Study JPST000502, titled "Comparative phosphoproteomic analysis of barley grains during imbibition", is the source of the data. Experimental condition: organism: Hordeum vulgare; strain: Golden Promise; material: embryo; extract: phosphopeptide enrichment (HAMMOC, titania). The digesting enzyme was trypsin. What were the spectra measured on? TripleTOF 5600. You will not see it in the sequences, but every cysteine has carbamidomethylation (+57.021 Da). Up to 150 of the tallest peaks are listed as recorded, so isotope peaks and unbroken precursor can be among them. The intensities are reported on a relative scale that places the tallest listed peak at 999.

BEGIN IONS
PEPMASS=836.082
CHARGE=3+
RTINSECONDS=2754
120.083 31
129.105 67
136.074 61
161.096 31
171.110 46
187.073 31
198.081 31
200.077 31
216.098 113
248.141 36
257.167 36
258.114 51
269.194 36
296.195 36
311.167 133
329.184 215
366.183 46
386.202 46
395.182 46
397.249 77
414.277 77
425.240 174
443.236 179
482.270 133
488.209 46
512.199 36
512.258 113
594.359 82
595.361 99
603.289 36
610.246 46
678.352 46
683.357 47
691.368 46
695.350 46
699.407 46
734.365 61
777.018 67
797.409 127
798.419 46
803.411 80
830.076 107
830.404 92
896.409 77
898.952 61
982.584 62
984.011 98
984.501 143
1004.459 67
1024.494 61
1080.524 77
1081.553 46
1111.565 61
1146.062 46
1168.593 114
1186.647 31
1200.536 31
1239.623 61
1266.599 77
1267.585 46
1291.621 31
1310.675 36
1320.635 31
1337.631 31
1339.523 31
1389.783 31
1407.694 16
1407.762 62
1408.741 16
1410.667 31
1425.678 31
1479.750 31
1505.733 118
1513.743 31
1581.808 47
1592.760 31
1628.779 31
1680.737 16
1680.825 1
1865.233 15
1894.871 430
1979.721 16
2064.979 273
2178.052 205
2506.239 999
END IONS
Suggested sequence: QSLIGISQSSPAAGEALSAKS(ph)PNGR
Conf.: almost certain
Mods: phosphorylation on S21 | Formula: C101H173N32O40P | Calculated monoisotopic mass: 2505.2224 Da | Bond coverage: 14 of 24 | Order taken from the database: Q1-S2, Q8-S9, P11-A12, G14-E15, A16-L17, S18-K20, P22-R25
Assignments: 187.073: int. GE; 216.098: b2; 311.167: b3-18; 329.184: b3; 386.202: int. GISQ; 425.240: b4-17; 443.236: y4; 482.270: b5-17; 512.258: y5-98; 594.359: b6-18; 610.246: y5; 699.407: b7; 803.411: precursor-98(3+); 830.076: precursor-18(3+); 830.404: precursor-18(3+) iso1; 896.409: y8; 898.952: y19-98(2+); 984.011: y21-98(2+); 984.501: b10-17; 1004.459: y20(2+); 1024.494: y21-17(2+); 1080.524: y10; 1081.553: b11-17; 1111.565: y11-98; 1146.062: y23(2+); 1168.593: y12-98; 1239.623: y13-98; 1266.599: y12; 1310.675: y14-98; 1337.631: y13; 1407.762: y15-98; 1479.750: b16-18; 1505.733: y15; 1581.808: y17-98; 1592.760: y16; 1680.825: b18-17; 1894.871: y19; 2064.979: y21; 2178.052: y22; 2506.239: precursor